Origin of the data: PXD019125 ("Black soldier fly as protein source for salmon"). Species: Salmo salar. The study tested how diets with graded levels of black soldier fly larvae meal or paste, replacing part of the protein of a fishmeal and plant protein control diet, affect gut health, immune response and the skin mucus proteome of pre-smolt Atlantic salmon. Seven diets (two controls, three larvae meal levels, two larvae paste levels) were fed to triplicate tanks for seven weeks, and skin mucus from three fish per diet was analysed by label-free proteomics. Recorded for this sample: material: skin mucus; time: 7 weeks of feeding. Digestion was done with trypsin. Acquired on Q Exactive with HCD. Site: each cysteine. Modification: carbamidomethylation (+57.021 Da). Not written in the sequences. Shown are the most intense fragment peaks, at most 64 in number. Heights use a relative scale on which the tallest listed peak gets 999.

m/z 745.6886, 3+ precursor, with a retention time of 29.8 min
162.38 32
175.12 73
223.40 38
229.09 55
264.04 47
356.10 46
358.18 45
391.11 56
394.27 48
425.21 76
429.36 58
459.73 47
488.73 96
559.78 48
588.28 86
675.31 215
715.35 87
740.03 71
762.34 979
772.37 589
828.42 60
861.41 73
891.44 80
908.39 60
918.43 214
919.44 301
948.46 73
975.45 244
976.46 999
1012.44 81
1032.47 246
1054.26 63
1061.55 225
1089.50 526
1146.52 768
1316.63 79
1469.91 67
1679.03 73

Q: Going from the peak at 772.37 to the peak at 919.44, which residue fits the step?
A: The observed gap, 147.07, agrees with the residue mass of phenylalanine (F), 147.07.

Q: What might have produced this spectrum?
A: RSVGGSGGGGFGLGGGGGVSSYSYR
Confidence in the match: 0.99
Alternative assignments: none close

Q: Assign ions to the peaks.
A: 976.46 (b12), 762.34 (y6), 1146.52 (y12), 772.37 (b10), 1089.50 (y11), 919.44 (b11), 1032.47 (y10), 975.45 (y9), 675.31 (y5), 918.43 (y8), 488.73 (b12++), 715.35 (b9), 588.28 (y4), 891.44 (a11), 1316.63 (y14), 425.21 (y3), 175.12 (y1), 861.41 (y7), 948.46 (a12), 229.09 (GGGG internal), 358.18 (b9++)

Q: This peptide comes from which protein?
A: Keratin, type II cytoskeletal cochleal (LOC106572750, A0A1S3MHY1), residues 58 to 82.

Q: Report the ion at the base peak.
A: It is b12 at m/z 976.46: the first 12 residues (RSVGGSGGGGFG), charge 1+.